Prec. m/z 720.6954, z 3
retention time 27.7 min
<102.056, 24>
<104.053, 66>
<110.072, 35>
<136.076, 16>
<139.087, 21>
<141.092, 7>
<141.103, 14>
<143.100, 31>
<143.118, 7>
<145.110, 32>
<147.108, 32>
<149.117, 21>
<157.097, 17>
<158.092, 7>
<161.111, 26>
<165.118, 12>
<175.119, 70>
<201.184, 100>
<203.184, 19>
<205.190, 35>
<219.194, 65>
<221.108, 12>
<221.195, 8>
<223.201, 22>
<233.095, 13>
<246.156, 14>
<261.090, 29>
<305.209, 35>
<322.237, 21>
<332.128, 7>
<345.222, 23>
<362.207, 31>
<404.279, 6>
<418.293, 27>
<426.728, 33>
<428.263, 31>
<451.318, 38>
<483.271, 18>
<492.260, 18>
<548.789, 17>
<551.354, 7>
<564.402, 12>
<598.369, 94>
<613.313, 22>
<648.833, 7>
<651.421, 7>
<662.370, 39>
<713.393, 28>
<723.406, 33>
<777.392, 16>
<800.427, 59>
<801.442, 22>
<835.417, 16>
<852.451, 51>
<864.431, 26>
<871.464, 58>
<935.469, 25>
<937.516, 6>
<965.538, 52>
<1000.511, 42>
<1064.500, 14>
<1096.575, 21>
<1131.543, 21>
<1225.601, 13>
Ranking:
1. [+304.2054]-RFDEIMEASDGIM[+15.9949]VAR (0.99)
Calculated monoisotopic mass: 2159.0658 Da
Bond coverage: 12 of 15
Observed mass: 2159.064 Da
Residues the ladder does not order: R1-D3, G11-I12
Fragment ions: 102.056 [Imm-E], 104.053 [Imm-M], 158.092 [y1-NH3], 175.119 [y1], 246.156 [y2], 332.128 [internal MEA], 345.222 [y3], 362.207 [b3 2+], 426.728 [b4 2+], 428.263 [y4-CH4SO], 483.271 [b5 2+], 492.260 [y4], 548.789 [b6 2+], 598.369 [y6-CH4SO], 613.313 [b7 2+], 648.833 [b8 2+], 662.370 [y6], 713.393 [y7-CH4SO], 723.406 [b3], 777.392 [y7], 800.427 [y8-CH4SO], 835.417 [b4-NH3], 852.451 [b4], 864.431 [y8], 871.464 [y9-CH4SO], 935.469 [y9], 965.538 [b5], 1000.511 [y10-CH4SO], 1064.500 [y10], 1096.575 [b6], 1131.543 [y11-CH4SO], 1225.601 [b7]

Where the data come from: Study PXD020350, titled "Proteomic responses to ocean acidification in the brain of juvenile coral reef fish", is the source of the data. This sample is of Acanthochromis polyacanthus origin. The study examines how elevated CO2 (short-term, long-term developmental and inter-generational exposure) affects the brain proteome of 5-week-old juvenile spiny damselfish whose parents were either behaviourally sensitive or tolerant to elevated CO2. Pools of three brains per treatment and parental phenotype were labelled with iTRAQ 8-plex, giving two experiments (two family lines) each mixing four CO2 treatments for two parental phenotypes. Experimental condition: material: whole brain; time: juvenile, 5 weeks old; extract: protein, tryptic peptides, SCX fractionated; mixed channels: control and elevated CO2 (short-term, long-term, inter-generational) for sensitive and tolerant parental phenotypes. Proteins were digested with trypsin. Instrument: Q Exactive HF.